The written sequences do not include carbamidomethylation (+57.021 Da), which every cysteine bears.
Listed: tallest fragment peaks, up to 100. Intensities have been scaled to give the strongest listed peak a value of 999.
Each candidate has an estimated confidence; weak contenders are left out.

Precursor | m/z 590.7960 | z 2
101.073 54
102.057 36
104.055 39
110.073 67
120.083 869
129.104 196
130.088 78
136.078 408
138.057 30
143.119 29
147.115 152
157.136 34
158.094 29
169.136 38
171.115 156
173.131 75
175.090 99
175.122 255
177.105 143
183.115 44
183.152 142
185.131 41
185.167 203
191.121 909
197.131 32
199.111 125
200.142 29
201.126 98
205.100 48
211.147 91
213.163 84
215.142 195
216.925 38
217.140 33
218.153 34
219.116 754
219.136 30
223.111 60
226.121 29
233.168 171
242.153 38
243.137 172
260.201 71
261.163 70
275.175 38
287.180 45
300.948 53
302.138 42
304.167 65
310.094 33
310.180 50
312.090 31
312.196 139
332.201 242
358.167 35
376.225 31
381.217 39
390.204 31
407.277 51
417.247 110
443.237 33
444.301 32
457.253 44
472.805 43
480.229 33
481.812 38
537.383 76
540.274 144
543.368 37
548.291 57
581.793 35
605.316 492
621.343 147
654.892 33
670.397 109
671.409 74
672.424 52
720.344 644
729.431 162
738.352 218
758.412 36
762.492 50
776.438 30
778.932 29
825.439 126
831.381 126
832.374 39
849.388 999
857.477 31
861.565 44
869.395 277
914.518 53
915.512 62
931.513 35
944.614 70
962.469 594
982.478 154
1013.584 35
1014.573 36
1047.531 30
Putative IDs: {"AFIEDGMIER": "confident"}
Bond coverage: 8 of 9
Precursor neutral mass: 1179.577 Da
Stretches of unproven order: A1-F2
Ions assigned: 102.06 [immonium E], 104.06 [immonium M], 120.08 [immonium F], 158.09 [y1-NH3], 175.12 [y1], 191.12 [a2], 215.14 [int IE-CO], 219.12 [b2], 233.17 [int FI-CO], 243.14 [int IE], 261.16 [int FI], 304.17 [y2], 332.20 [b3], 358.17 [int IED], 417.25 [y3], 443.24 [b4-H2O], 548.29 [y4], 581.79 [parent-H2O(2+)], 605.32 [y5], 720.34 [y6], 831.38 [y7-H2O], 849.39 [y7], 962.47 [y8]

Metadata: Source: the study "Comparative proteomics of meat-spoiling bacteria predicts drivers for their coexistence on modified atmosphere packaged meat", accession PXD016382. Recorded for this sample: material: bacterial cells; medium: meat simulation medium; time: exponential growth phase. Proteins were cut into peptides with trypsin. Fragmentation: HCD; instrument: Q Exactive HF-X.